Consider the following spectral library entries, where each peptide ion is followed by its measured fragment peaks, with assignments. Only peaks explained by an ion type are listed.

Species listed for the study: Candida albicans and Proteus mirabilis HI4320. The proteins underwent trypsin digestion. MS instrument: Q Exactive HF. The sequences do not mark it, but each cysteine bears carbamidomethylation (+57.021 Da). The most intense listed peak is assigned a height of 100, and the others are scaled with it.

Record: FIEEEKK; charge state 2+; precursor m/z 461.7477
m/z=120.0810, height=100, label=imm F
m/z=129.1024, height=54, label=y_1-18
m/z=130.0861, height=11, label=y_1-17
m/z=147.1128, height=19, label=y_1
m/z=233.1645, height=34, label=a_2
m/z=258.1449, height=4, label=y_4-18^2
m/z=261.1582, height=4, label=b_2
m/z=275.2071, height=12, label=y_2
m/z=404.2499, height=6, label=y_3
m/z=644.3210, height=9, label=y_5-18
m/z=662.3320, height=17, label=y_5
m/z=775.4191, height=5, label=y_6
Chance of being right: 99%

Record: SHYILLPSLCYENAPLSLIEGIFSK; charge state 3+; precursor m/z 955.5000
m/z=120.0812, height=34, label=imm F
m/z=129.1025, height=12, label=y_1-18
m/z=130.0862, height=11, label=y_1-17
m/z=136.0756, height=61, label=imm Y
m/z=173.1285, height=16, label=internal SL-28
m/z=183.1496, height=29, label=internal LP-28
m/z=201.1226, height=22, label=internal SL
m/z=211.1442, height=20, label=internal LP
m/z=225.0985, height=76, label=b_2
m/z=234.1442, height=19, label=y_2
m/z=280.1654, height=29, label=internal LPS-18
m/z=298.1761, height=35, label=internal LPS
m/z=300.1573, height=19, label=internal IEG
m/z=381.2132, height=46, label=y_3
m/z=388.1606, height=100, label=b_3
m/z=411.2601, height=22, label=internal LLPS
m/z=453.1419, height=14, label=internal CYE
m/z=501.2467, height=59, label=b_4
m/z=551.3163, height=41, label=y_5
m/z=586.3306, height=13, label=a_5
m/z=614.3291, height=86, label=b_5
m/z=680.3597, height=30, label=y_6
m/z=699.4196, height=12, label=a_6
m/z=709.4122, height=11, label=b_6-18
m/z=727.4139, height=80, label=b_6
m/z=793.4387, height=17, label=y_7
m/z=993.5637, height=29, label=y_9
m/z=1203.6996, height=41, label=y_11
Chance of being right: 99%